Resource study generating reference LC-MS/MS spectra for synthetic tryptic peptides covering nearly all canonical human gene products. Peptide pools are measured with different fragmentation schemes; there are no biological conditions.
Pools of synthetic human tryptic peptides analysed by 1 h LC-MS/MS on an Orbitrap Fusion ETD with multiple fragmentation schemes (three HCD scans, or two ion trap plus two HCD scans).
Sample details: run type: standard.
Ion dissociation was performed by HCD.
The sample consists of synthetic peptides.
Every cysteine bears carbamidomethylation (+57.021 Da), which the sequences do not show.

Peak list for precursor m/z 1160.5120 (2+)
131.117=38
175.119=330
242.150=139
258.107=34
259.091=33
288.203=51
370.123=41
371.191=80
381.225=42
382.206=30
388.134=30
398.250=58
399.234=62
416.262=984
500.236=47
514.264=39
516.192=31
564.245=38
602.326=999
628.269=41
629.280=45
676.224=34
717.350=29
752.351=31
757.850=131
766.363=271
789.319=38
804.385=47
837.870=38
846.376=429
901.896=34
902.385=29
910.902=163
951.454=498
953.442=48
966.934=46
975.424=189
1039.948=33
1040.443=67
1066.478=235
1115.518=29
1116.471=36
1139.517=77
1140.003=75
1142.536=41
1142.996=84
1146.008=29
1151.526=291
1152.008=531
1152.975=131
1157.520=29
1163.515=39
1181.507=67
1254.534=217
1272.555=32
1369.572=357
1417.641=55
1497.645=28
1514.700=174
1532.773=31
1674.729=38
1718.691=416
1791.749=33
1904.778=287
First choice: IQEEECPPRDDFSDADQLR [very strong, 99%]
Formula: C95H146N28O38S; Monoisotopic mass: 2319.0074 Da; Mass error: +0.9 ppm; Matched intensity: 86%; Cleavages seen: 14 of 18; Measured neutral mass: 2319.009 Da
Labelled peaks:
y1: 175.119
b2: 242.150
internal QE: 258.107
internal EE: 259.091
y2: 288.203
internal EEE-H2O: 370.123
b3: 371.191
internal EEE: 388.134
y3-H2O: 398.250
y3-NH3: 399.234
y3: 416.262
b4: 500.236
y4-NH3: 514.264
internal QEEE: 516.192
y5: 602.326
b5: 629.280
y6: 717.350
y13-NH3++: 757.850
y13++: 766.363
b6: 789.319
y7: 804.385
y14-NH3++: 837.870
y14++: 846.376
y15-H2O++: 901.896
y15-NH3++: 902.385
y15++: 910.902
y8: 951.454
y16++: 975.424
y17++: 1039.948
y17++ 13C: 1040.443
y9: 1066.478
b9: 1139.517
prec-NH3++: 1152.008
y10: 1181.507
b10: 1254.534
b11: 1369.572
y12-NH3: 1417.641
y13-NH3: 1514.700
y14-NH3: 1674.729
b14: 1718.691
b16: 1904.778